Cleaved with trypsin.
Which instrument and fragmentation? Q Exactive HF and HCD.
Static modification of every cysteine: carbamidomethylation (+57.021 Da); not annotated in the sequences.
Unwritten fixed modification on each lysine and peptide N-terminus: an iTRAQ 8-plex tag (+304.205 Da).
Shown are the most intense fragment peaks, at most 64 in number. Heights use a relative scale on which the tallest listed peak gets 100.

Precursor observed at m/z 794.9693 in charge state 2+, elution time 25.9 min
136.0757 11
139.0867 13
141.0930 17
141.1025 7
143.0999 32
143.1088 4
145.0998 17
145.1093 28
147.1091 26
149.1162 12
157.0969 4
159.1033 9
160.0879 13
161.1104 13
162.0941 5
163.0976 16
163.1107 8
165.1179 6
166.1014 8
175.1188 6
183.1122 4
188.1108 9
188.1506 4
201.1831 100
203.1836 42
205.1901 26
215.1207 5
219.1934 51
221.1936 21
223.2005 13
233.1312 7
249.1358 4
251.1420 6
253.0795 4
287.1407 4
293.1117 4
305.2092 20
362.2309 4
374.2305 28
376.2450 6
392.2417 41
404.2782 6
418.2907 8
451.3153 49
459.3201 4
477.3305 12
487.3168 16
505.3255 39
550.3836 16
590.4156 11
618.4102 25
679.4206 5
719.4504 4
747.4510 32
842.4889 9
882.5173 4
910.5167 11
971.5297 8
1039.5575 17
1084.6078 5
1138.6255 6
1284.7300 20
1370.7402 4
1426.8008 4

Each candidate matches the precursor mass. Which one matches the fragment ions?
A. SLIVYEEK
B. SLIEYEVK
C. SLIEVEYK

B, that is, SLIEYEVK. Per candidate, the matched b and y ions number 7 for A, 13 for B and 9 for C.

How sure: 0.99
Interpreted peaks: 136.0757 Imm-Y, 305.2092 intact tag, 392.2417 b1, 451.3153 y1, 477.3305 a2, 487.3168 b2-H2O, 505.3255 b2, 550.3836 y2, 590.4156 a3, 618.4102 b3, 679.4206 y3, 747.4510 b4, 842.4889 y4, 882.5173 a5, 910.5167 b5, 971.5297 y5, 1039.5575 b6, 1084.6078 y6, 1138.6255 b7